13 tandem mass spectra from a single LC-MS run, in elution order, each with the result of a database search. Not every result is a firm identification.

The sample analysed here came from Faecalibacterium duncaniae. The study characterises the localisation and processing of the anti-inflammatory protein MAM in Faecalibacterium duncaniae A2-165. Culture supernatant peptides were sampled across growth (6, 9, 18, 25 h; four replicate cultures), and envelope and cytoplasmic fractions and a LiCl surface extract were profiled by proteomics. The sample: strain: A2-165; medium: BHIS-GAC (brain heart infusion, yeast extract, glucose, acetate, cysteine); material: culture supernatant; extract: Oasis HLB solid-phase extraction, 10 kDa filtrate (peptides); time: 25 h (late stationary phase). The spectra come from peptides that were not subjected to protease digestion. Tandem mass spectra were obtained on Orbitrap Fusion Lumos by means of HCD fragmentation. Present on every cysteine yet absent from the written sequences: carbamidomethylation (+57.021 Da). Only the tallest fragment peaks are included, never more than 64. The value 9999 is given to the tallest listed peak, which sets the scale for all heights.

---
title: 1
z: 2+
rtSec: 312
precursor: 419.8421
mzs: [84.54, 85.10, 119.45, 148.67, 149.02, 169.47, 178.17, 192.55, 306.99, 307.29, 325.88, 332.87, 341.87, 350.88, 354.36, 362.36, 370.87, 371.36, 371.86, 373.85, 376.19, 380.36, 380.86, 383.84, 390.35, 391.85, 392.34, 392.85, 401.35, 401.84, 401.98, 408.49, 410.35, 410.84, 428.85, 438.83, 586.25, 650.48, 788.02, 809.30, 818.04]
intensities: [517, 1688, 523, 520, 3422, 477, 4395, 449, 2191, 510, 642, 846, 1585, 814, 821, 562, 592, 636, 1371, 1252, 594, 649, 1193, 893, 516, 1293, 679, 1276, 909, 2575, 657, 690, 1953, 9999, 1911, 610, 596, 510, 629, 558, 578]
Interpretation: no confident match

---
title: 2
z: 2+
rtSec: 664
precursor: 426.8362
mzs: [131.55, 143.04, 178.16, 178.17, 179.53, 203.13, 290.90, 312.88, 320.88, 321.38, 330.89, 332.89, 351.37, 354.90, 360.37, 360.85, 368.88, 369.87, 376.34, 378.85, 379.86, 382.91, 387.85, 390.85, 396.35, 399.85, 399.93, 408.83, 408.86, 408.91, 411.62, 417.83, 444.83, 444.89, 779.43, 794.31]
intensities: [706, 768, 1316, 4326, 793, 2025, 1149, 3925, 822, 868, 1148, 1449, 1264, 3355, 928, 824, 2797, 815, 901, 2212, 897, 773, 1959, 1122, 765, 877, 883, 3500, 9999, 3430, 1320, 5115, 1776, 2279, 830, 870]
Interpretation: unassigned

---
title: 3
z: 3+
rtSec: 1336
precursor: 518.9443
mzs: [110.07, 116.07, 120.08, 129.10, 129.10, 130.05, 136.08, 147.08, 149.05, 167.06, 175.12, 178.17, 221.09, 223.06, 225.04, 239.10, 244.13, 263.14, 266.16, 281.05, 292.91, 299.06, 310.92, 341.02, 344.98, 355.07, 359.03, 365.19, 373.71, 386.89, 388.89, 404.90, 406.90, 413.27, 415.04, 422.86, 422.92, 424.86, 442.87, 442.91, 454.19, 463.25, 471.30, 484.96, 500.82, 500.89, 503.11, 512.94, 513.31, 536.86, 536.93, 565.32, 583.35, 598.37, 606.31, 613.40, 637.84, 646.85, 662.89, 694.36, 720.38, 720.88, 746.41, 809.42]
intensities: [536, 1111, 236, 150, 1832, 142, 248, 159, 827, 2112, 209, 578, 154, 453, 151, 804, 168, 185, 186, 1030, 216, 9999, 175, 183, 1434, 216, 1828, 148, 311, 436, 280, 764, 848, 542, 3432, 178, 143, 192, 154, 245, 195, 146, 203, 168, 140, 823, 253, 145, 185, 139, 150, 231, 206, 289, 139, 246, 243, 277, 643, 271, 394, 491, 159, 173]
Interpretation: KTHKHNPASKYFP
Estimated confidence: 0.85
Marked peaks: 110.07 Imm-H | 116.07 y1 | 120.08 Imm-F | 136.08 Imm-Y | 263.14 y2 | 365.19 b6-NH3(2+) | 373.71 b6(2+) | 512.94 p-H2O(3+) | 565.32 b10(2+) | 637.84 b11-H2O(2+) | 646.85 b11(2+) | 694.36 y6-H2O | 720.38 b12(2+) | 720.88 b12(2+) iso1 | 746.41 b6 | 809.42 y7

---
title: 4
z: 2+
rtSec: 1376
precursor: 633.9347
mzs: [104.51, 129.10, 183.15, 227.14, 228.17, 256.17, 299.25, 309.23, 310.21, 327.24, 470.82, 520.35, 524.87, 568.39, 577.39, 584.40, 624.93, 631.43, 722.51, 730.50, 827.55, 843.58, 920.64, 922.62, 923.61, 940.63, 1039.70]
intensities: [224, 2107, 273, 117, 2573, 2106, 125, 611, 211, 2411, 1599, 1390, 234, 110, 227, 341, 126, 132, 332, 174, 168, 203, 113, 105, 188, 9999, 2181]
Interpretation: VKVPLVRKKSL
Estimated confidence: 0.99
Marked peaks: 228.17 b2 | 299.25 a3 | 309.23 b3-H2O | 310.21 b3-NH3 | 327.24 b3 | 470.82 y8(2+) | 520.35 y9(2+) | 524.87 b9(2+) | 568.39 b10(2+) | 584.40 y10(2+) | 624.93 p-H2O(2+) | 631.43 y5 | 722.51 internal PLVRKK | 730.50 y6 | 843.58 y7 | 920.64 b8 | 922.62 y8-H2O | 923.61 y8-NH3 | 940.63 y8 | 1039.70 y9

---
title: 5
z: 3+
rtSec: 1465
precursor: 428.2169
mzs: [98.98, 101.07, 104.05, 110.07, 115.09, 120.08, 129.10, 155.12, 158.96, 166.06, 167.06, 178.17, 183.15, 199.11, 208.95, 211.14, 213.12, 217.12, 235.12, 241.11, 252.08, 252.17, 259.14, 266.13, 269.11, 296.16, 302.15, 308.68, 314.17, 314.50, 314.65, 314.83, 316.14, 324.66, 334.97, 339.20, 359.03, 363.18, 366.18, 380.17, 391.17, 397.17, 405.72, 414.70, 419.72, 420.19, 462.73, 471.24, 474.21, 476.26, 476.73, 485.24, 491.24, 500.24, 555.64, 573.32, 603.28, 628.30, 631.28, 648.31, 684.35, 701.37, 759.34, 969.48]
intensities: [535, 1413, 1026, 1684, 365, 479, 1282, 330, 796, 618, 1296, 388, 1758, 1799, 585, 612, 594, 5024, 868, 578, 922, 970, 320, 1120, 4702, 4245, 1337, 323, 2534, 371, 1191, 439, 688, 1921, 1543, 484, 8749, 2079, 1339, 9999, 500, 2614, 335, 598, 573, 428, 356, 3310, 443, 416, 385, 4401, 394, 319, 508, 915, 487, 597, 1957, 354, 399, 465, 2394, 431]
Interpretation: MHQPHQPLPPT
Estimated confidence: 0.95
Marked peaks: 101.07 Imm-Q | 104.05 Imm-M | 110.07 Imm-H | 183.15 internal PL-CO | 199.11 y2-H2O | 211.14 internal PL | 217.12 y2 | 235.12 internal PH | 241.11 a2 | 266.13 internal HQ | 269.11 b2 | 296.16 y3-H2O | 314.17 y3 | 316.14 b5(2+) | 339.20 internal QPL | 363.18 internal HQP | 380.17 b6(2+) | 397.17 b3 | 420.19 b7-NH3(2+) | 476.26 internal HQPL | 476.73 b8-NH3(2+) | 485.24 b8(2+) | 491.24 internal QPHQ | 500.24 internal HQPH | 573.32 internal PHQPL | 603.28 a5 | 631.28 b5 | 759.34 b6 | 969.48 b8

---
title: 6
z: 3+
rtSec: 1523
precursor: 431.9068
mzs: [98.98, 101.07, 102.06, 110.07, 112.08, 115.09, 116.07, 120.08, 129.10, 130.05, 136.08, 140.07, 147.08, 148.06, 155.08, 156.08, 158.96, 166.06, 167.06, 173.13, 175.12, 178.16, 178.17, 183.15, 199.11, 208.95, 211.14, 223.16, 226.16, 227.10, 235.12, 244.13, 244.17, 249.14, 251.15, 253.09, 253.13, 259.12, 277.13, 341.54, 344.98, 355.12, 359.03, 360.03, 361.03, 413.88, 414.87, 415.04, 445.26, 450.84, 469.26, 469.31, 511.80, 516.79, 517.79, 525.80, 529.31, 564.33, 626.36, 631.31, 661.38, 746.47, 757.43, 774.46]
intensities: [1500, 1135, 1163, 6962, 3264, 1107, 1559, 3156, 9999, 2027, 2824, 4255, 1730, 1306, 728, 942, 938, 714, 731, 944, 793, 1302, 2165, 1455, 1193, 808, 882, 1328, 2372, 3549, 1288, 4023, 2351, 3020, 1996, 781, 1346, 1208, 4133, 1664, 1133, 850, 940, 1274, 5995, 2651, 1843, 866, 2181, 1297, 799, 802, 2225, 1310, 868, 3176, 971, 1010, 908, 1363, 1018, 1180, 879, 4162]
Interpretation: unknown

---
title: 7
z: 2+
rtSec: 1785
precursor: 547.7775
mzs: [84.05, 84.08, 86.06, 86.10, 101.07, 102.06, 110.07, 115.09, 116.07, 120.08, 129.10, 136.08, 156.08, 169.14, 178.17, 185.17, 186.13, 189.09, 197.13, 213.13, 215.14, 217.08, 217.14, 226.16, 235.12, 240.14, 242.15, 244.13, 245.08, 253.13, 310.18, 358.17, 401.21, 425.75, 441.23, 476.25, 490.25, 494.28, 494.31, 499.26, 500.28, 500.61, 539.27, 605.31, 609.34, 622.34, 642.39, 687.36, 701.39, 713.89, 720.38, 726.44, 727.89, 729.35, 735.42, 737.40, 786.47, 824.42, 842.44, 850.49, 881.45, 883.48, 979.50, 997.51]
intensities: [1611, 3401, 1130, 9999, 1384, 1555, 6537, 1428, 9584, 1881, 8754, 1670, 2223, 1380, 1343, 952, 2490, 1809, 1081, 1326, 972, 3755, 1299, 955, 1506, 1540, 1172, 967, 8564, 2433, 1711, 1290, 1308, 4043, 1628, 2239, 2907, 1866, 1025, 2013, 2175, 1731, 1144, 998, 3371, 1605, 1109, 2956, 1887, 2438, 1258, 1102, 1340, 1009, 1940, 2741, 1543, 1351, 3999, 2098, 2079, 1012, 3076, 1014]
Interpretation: DELQDKIHP
Estimated confidence: 0.99
Marked peaks: 84.05 Imm-E-H2O | 84.08 Imm-K-NH3 | 86.10 Imm-L/I | 101.07 Imm-Q | 102.06 Imm-E | 110.07 Imm-H | 116.07 y1 | 217.08 a2 | 235.12 y2-H2O | 242.15 internal LQ | 244.13 internal DK | 245.08 b2 | 253.13 y2 | 358.17 b3 | 425.75 y7(2+) | 490.25 b8(2+) | 494.28 internal DKIH | 494.31 y4 | 539.27 p-NH3(2+) | 609.34 y5 | 720.38 y6-NH3 | 729.35 b6 | 737.40 y6 | 824.42 b7-H2O | 842.44 b7 | 850.49 y7 | 979.50 b8

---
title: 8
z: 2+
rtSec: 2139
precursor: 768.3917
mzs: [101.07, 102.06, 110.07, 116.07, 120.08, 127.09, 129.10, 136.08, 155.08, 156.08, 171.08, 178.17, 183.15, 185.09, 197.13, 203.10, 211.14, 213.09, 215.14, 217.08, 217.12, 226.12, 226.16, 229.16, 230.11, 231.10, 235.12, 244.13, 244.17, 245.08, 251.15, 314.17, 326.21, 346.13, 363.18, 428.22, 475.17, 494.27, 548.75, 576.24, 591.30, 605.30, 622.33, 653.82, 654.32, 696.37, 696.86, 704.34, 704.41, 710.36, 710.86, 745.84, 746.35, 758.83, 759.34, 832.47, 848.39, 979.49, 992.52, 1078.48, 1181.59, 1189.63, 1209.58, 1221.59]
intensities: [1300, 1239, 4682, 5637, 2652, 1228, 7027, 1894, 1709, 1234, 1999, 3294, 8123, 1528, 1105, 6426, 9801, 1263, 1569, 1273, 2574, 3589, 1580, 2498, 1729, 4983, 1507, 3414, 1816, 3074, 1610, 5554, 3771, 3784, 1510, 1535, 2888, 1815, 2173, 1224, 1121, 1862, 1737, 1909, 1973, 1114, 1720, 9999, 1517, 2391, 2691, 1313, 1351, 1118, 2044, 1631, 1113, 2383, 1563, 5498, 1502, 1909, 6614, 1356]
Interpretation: unknown

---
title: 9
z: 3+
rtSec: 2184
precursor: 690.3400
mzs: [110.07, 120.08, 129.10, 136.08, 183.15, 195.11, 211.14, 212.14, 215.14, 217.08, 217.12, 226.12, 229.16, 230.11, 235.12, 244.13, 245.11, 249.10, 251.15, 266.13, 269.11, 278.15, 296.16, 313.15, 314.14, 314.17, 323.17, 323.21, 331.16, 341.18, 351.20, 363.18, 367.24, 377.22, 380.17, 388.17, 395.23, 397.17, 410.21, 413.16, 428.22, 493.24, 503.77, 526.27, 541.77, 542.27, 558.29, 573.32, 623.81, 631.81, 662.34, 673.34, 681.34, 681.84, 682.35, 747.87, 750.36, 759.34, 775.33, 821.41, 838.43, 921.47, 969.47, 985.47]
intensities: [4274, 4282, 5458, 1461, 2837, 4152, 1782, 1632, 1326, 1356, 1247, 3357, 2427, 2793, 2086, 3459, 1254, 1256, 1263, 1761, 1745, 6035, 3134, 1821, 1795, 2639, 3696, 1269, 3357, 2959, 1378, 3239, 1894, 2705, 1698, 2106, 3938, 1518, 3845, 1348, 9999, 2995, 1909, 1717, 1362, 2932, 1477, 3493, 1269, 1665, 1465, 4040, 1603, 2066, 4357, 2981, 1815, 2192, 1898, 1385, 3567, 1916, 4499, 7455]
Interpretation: MHQPHQPLPPTVMFPPQS
Estimated confidence: 0.90
Marked peaks: 110.07 Imm-H | 120.08 Imm-F | 217.08 y2-NH3 | 269.11 b2 | 278.15 internal PPT-H2O | 296.16 internal PPT | 313.15 y3-H2O | 314.14 y3-NH3 | 323.17 internal PPQ | 331.16 y3 | 363.18 internal HQP | 380.17 b6(2+) | 395.23 internal PPTV | 397.17 b3 | 410.21 y4-H2O | 428.22 y4 | 526.27 internal PPTVM | 558.29 y15(3+) | 573.32 internal PHQPL | 623.81 b11-H2O(2+) | 673.34 b12-H2O(2+) | 682.35 b12(2+) | 747.87 b13(2+) | 759.34 b6 | 821.41 b14(2+) | 969.47 b8

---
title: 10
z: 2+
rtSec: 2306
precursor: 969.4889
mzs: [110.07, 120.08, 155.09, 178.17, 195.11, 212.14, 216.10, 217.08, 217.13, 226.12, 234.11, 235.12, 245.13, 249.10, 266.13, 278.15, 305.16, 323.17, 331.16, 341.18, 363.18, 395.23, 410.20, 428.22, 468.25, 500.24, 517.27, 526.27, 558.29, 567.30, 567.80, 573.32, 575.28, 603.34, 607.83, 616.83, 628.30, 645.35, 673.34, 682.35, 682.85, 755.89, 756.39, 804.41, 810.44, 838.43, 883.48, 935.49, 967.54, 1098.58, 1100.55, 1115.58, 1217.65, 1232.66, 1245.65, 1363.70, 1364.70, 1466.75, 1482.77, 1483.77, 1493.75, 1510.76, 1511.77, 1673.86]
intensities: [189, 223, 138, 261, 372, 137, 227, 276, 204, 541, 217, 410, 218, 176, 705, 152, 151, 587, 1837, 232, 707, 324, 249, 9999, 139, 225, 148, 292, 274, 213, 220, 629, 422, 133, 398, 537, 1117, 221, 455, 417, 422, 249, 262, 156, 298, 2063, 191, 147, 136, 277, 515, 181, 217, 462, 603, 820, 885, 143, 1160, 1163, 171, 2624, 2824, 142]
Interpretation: HQPHQPLPPTVMFPPQS
Estimated confidence: 0.99
Marked peaks: 110.07 Imm-H | 120.08 Imm-F | 195.11 internal PP | 216.10 y2-H2O | 217.08 y2-NH3 | 217.13 internal FP-CO | 226.12 internal QP | 234.11 y2 | 235.12 internal PH | 245.13 internal FP | 249.10 b2-NH3 | 266.13 b2 | 323.17 internal PPQ | 331.16 y3 | 363.18 b3 | 395.23 internal PPTV | 410.20 y4-H2O | 428.22 y4 | 468.25 b8(2+) | 500.24 b4 | 526.27 internal PPTVM | 558.29 b10-H2O(2+) | 567.30 b10(2+) | 567.80 b10(2+) iso1 | 573.32 internal PHQPL | 575.28 y5 | 607.83 b11-H2O(2+) | 616.83 b11(2+) | 628.30 b5 | 673.34 b12-H2O(2+) | 682.35 b12(2+) | 682.85 b12(2+) iso1 | 755.89 b13(2+) | 756.39 b13(2+) iso1 | 804.41 b14(2+) | 810.44 a7 | 838.43 b7 | 935.49 b8 | 1100.55 y10 | 1115.58 b10-H2O | 1232.66 b11 | 1363.70 b12 | 1364.70 b12 iso1 | 1482.77 a13 | 1483.77 a13 iso1 | 1493.75 b13-NH3 | 1510.76 b13 | 1511.77 b13 iso1

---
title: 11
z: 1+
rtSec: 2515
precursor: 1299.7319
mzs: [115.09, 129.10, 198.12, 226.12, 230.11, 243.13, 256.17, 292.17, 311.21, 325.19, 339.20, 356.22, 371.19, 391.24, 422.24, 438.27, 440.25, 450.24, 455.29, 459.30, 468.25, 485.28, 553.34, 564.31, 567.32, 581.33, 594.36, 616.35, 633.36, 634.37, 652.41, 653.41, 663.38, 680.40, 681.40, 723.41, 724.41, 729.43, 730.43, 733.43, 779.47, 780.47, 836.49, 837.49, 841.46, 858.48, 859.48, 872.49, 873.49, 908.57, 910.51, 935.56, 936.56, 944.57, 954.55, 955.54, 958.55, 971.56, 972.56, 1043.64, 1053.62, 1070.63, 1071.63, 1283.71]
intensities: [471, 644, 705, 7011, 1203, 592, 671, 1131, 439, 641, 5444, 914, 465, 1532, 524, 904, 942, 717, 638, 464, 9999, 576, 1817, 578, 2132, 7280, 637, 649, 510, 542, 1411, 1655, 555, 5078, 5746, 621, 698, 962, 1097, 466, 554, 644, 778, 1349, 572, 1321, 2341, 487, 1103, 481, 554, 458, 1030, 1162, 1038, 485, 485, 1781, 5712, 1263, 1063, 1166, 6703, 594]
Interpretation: YKVPQLEIVPN
Estimated confidence: 0.90
Marked peaks: 230.11 y2 | 292.17 b2 | 391.24 b3 | 616.35 b5 | 729.43 b6 | 858.48 b7 | 971.56 b8 | 1070.63 b9

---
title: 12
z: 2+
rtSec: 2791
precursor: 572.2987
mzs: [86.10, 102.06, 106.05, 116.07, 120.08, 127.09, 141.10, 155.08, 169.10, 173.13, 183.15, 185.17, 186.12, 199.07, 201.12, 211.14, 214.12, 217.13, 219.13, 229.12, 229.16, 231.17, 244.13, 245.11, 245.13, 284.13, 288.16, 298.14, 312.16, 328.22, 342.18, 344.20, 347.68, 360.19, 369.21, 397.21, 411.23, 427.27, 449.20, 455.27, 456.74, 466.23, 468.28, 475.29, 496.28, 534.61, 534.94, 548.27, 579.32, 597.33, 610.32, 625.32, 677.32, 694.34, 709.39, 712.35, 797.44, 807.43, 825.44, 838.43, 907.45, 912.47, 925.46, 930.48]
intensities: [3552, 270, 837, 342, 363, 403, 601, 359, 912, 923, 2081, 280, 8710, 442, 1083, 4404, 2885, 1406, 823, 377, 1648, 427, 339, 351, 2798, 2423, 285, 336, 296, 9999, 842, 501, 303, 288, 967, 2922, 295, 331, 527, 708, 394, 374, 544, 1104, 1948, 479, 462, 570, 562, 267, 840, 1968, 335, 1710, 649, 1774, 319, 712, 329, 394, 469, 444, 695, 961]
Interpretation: NVPGEIVESLS
Estimated confidence: 0.95
Marked peaks: 86.10 Imm-L/I | 102.06 Imm-E | 106.05 y1 | 186.12 a2 | 201.12 y2-H2O | 214.12 b2 | 219.13 y2 | 284.13 internal PGE | 288.16 y3-H2O | 397.21 internal PGEI | 496.28 internal PGEIV | 610.32 b6 | 625.32 internal PGEIVE | 709.39 b7 | 838.43 b8 | 907.45 b9-H2O | 912.47 y9-H2O | 925.46 b9 | 930.48 y9

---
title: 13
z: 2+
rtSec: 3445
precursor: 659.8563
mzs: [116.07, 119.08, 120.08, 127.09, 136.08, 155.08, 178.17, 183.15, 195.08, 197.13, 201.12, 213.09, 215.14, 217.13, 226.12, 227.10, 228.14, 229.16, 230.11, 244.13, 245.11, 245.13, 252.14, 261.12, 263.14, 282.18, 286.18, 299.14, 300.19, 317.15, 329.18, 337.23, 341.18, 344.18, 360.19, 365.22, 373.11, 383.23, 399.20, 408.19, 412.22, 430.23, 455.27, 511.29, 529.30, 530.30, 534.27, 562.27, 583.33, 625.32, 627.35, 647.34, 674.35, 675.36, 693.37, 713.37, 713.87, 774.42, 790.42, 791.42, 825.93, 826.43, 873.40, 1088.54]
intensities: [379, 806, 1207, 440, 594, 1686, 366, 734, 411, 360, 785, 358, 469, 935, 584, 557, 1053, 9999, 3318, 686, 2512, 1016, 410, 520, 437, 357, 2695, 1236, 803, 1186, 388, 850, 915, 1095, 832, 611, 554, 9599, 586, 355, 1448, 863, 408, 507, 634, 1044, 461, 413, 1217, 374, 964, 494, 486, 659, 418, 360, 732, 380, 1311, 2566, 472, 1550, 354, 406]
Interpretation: TQSLVYPFPGPI
Estimated confidence: 0.99
Marked peaks: 120.08 Imm-F | 127.09 internal PG-CO | 136.08 Imm-Y | 155.08 internal PG | 201.12 internal SL | 213.09 b2-NH3 | 217.13 internal PF-CO | 229.16 y2 | 230.11 b2 | 245.13 internal PF | 252.14 internal PGP | 261.12 internal YP | 263.14 internal VY | 282.18 internal SLV-H2O | 286.18 y3 | 299.14 b3-H2O | 300.19 internal SLV | 317.15 b3 | 329.18 internal QSL | 360.19 internal VYP | 365.22 y4-H2O | 383.23 y4 | 399.20 internal PFPG | 408.19 internal YPF | 412.22 b4-H2O | 430.23 b4 | 511.29 b5-H2O | 529.30 b5 | 530.30 y5 | 627.35 y6 | 674.35 b6-H2O | 790.42 y7